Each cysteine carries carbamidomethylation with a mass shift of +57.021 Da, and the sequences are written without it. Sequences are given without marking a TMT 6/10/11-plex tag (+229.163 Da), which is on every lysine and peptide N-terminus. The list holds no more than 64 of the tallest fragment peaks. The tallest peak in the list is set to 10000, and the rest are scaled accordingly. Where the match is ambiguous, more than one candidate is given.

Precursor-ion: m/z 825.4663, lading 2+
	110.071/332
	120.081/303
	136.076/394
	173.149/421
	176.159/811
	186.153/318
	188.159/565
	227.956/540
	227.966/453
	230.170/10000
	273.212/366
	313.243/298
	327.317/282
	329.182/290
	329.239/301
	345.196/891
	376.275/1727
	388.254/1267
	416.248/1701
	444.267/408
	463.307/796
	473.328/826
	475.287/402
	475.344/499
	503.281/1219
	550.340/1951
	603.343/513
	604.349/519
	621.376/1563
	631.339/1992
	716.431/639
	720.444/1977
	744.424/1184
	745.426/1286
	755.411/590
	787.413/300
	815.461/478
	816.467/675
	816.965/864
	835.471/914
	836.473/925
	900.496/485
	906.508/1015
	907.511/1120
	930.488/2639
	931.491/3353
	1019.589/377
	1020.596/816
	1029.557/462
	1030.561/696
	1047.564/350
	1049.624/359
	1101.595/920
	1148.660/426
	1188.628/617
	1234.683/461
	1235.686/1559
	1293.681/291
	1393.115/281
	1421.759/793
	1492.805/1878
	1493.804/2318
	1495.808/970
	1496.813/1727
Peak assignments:
230.17 → tag ion
329.18 → int(SQL)
376.28 → y1
388.25 → a1
416.25 → b1
463.31 → y2
475.29 → a2
503.28 → b2
550.34 → y3
603.34 → a3
604.35 → y4-NH3
621.38 → y4
631.34 → b3
716.43 → a4
720.44 → y5
744.42 → b4
815.46 → b5
816.47 → precursor-H2O^2
816.97 → precursor-H2O^2 iso1
835.47 → y6
836.47 → y6 iso1
906.51 → y7
907.51 → y7 iso1
930.49 → b6
1019.59 → y8
1029.56 → b7
1234.68 → y10
Proposed peptide: WSQLADVASSK
Match probability: 99%
Formula: C68[13C]8H122N16[15N]2O22; Cleavages seen: 10 of 10; Protein match: Coatomer subunit beta' (beta'COP, O62621); Position in protein: 672-682; Residues the ladder does not order: none

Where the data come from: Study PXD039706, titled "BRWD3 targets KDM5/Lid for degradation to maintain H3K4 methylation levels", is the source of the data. Material from Drosophila melanogaster was analysed. The sample: material: embryos; time: 18-24 h after egg laying; extract: anti-HA immunoprecipitation; mixed conditions: BRWD3-HA IP and Oregon-R control IP, 3 replicates each. Protein digestion was performed with trypsin. These are HCD spectra acquired on Orbitrap Fusion.